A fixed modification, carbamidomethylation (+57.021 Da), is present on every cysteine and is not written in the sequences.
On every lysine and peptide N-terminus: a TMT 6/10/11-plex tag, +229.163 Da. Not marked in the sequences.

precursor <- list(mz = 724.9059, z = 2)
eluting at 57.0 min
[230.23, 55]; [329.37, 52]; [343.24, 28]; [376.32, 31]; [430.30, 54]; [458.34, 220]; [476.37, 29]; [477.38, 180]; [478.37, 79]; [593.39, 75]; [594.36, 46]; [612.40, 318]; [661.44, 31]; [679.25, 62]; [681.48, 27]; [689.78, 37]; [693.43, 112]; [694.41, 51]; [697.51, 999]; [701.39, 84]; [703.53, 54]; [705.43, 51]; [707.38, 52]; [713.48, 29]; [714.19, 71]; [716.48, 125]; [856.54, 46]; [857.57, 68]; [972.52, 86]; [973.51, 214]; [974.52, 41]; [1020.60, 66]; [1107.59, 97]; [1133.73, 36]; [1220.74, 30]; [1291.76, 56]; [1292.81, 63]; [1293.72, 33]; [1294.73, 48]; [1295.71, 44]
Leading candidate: SLYYTDTK (strong)
Mods: only the fixed ones
Formula: C61[13C]8H107N11[15N]2O20
Matched intensity: 20%
Species: Homo sapiens
Identified fragments: y2 (477.38), y4 (693.43), b6 (972.52), y2+i (478.37), b3 (593.39), b5 (857.57), b2 (430.30), y4+i (694.41), y5 (856.54), y1 (376.32)

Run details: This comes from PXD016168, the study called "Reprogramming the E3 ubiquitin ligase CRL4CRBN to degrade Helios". Source species: Homo sapiens. Conditions of this sample: run type: fraction series; strain: Jurkat; material: cells; health: T-cell acute lymphoblastic leukemia cell line; time: 4 hours; tmt channels: vehicle (DMSO) x3, ALV1 1 µM, ALV2 1 µM; fraction: 15. Cleavage enzyme: trypsin. MS2 spectra: CID, acquired on Orbitrap Fusion Lumos. Expect fragment mass errors of up to 0.5 m/z.